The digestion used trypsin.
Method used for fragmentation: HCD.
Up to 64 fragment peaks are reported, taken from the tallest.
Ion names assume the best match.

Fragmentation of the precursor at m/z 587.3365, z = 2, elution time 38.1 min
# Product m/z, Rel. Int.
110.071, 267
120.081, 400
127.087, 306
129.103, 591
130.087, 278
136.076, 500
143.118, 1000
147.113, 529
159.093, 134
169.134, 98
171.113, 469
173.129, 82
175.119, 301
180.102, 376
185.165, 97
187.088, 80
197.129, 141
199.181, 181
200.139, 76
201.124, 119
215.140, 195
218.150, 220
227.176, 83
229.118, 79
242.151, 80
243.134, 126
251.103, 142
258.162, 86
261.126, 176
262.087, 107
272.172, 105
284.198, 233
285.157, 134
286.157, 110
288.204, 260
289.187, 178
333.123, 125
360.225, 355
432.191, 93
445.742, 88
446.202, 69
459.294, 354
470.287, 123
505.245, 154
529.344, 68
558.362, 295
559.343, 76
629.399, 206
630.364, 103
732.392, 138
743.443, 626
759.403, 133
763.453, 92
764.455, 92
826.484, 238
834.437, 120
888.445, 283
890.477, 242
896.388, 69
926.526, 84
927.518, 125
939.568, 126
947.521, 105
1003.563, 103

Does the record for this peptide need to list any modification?
Yes. Modification list: oxidation on M4.

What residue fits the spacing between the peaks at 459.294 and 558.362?
It works out to 99.068, which fits valine (V) (residue mass 99.068).

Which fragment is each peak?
[(147.113, "y1 +K"), (218.150, "y2 +A"), (289.187, "y3 +A"), (360.225, "y4 +A"), (459.294, "y5 +V"), (558.362, "y6 +V"), (629.399, "y7 +A"), (743.443, "y8 +N"), (890.477, "y9 +M(+15.99)"), (445.742, "y9++"), (1003.563, "y10 +L"), (171.113, "b2 +GI"), (284.198, "b3 +L"), (129.103, "y1-H2O"), (130.087, "y1-NH3"), (200.139, "y2-H2O"), (201.124, "y2-NH3"), (826.484, "y9-CH4SO"), (939.568, "y10-CH4SO"), (143.118, "a2"), (199.181, "int IL-CO"), (227.176, "int IL"), (242.151, "int VAA"), (261.126, "int LM(+15.99)"), (262.087, "int M(+15.99)N"), (285.157, "int NAV"), (333.123, "int M(+15.99)NA"), (432.191, "int M(+15.99)NAV")]

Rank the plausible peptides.
* GILM(+15.99)NAVVAAAK | 99%

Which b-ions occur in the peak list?
b2 and b3.

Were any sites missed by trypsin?
Missed cleavages: none.

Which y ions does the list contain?
y1, y2, y3, y4, y5, y6, y7, y8, y9 and y10.

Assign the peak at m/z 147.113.
That peak, m/z 147.113, is y1: the last residue (K), charge 1+.